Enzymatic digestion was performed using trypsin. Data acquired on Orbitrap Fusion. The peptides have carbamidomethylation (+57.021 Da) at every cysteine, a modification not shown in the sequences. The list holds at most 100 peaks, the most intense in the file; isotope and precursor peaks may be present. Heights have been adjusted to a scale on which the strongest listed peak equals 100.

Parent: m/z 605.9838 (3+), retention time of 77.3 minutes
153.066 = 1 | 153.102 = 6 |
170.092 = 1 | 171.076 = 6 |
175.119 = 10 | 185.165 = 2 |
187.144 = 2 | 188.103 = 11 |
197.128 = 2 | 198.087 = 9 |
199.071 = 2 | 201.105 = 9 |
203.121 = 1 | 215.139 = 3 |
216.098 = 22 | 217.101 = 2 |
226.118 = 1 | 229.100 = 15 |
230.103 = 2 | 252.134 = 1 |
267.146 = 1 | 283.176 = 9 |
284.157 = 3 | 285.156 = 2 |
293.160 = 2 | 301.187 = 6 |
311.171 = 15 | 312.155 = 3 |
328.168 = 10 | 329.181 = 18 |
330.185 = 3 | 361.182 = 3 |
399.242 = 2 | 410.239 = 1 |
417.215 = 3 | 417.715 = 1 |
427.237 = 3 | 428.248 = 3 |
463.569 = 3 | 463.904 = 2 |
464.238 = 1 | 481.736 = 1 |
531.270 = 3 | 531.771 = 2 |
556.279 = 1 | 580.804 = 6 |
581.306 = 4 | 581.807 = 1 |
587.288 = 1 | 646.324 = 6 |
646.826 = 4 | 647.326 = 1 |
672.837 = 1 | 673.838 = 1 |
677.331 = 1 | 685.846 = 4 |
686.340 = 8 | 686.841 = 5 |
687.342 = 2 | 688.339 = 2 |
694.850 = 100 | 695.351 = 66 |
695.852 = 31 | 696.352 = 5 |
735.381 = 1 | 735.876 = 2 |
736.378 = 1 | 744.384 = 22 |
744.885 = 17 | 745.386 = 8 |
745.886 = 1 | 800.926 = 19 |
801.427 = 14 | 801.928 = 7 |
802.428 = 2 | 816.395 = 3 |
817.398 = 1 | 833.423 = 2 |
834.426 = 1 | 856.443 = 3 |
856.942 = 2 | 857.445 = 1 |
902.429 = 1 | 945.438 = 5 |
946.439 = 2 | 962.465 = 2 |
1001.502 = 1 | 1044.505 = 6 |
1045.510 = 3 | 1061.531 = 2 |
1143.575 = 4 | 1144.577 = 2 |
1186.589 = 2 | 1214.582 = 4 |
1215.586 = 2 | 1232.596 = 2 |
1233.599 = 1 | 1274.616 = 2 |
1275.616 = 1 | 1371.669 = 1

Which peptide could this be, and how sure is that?
* NTLVPMVVEQTSRGER (0.99)

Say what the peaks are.
694.850 y12²⁺, 695.351 y12²⁺ M+1, 695.852 y12²⁺ M+2, 216.098 b2, 744.384 y13²⁺, 800.926 y14²⁺, 329.181 b3, 744.885 y13²⁺ M+1, 311.171 b3-H2O, 229.100 internal PM, 801.427 y14²⁺ M+1, 188.103 a2, 175.119 y1, 328.168 internal VPM, 198.087 b2-H2O, 201.105 internal PM-CO, 686.340 y12-NH3²⁺, 745.386 y13²⁺ M+2, 801.928 y14²⁺ M+2, 301.187 a3, 646.324 y11²⁺, 580.804 y10²⁺, 1044.505 y9-NH3, 945.438 y8-NH3, 686.841 y12-NH3²⁺ M+1, 696.352 y12²⁺ M+3, 1143.575 y10-NH3, 685.846 y12-H2O²⁺, 646.826 y11²⁺ M+1, 581.306 y10²⁺ M+1, 417.215 y7²⁺, 531.270 y9²⁺, 361.182 y3, 816.395 y7-NH3, 427.237 internal VPMV, 330.185 internal MVV, 1045.510 y9-NH3 M+1, 428.248 b4, 215.139 internal TL, 312.155 b3-NH3, 1144.577 y10-NH3 M+1, 687.342 y12-NH3²⁺ M+2, 946.439 y8-NH3 M+1, 187.144 internal TL-CO, 735.876 y13-NH3²⁺, 197.128 internal VP, 217.101 b2 M+1, 1274.616 y11-NH3, 833.423 y7, 199.071 b2-NH3, 1061.531 y9, 962.465 y8, 230.103 internal PM M+1, 531.771 y9²⁺ M+1, 802.428 y14²⁺ M+3, 647.326 y11²⁺ M+2, 745.886 y13²⁺ M+3, 1275.616 y11-NH3 M+1, 834.426 y7 M+1, 556.279 internal PMVVE, 581.807 y10²⁺ M+2, 410.239 b4-H2O, 417.715 y7²⁺ M+1, 587.288 y5-NH3, 735.381 y13-H2O²⁺, 481.736 y8²⁺, 817.398 y7-NH3 M+1, 1371.669 y12-NH3, 736.378 y13-NH3²⁺ M+1

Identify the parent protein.
ATP-dependent Clp protease proteolytic subunit (clpP, Q5LUQ0, Ruegeria pomeroyi), residues 10 to 25.

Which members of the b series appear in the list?
b2, b3 and b4.

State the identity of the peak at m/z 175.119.
That peak, m/z 175.119, is y1: the last residue (R), charge 1+.